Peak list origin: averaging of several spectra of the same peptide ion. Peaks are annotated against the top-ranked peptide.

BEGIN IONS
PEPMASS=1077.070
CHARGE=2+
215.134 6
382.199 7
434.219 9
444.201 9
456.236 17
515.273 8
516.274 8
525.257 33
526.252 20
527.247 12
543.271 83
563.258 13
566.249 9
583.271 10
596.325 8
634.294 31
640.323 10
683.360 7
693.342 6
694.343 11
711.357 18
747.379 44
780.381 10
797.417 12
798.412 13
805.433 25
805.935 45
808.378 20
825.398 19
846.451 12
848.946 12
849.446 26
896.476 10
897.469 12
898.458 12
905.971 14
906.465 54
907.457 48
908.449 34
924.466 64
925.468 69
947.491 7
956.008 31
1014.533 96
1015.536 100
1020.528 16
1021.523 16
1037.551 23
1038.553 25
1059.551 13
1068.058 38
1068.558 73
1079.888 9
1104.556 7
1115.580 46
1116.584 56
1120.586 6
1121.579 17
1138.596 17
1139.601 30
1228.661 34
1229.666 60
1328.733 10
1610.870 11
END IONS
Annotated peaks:
434.219: y4
563.258: y5
634.294: y6
747.379: y7
846.451: y8
1014.533: y10
1115.580: y11
1228.661: y12
1610.870: y16
805.935: y16^2
849.446: y17^2
906.465: y18^2
956.008: y19^2
456.236: b4
543.271: b5
640.323: b6
711.357: b7
925.468: b9
1038.553: b10
1139.601: b11
797.417: y16-17^2
897.469: y18-18^2
947.491: y19-17^2
525.257: b5-18
526.252: b5-17
693.342: b7-18
694.343: b7-17
808.378: b8-18
907.457: b9-18
908.449: b9-17
1020.528: b10-18
1021.523: b10-17
1121.579: b11-18
215.134: a2
515.273: a5
683.360: a7
1068.058: p-18^2
1068.558: p-17^2
527.247: b5-17 13C
1015.536: y10 13C
1116.584: y11 13C
Top candidate: ELVNSPAN[+0.9840]VLTPAVLAEEASK, probability 99%
Modifications: deamidation on N8
Theoretical neutral mass: 2152.1263 Da
Intensity explained: 77%
Backbone bonds with an ion: 14 of 20
Order not fixed by the main ion series: E1-L2, N8-V9, P12-A13, E18-K21

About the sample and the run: This sample is of Zea mays origin. Tandem mass spectra were obtained by CID.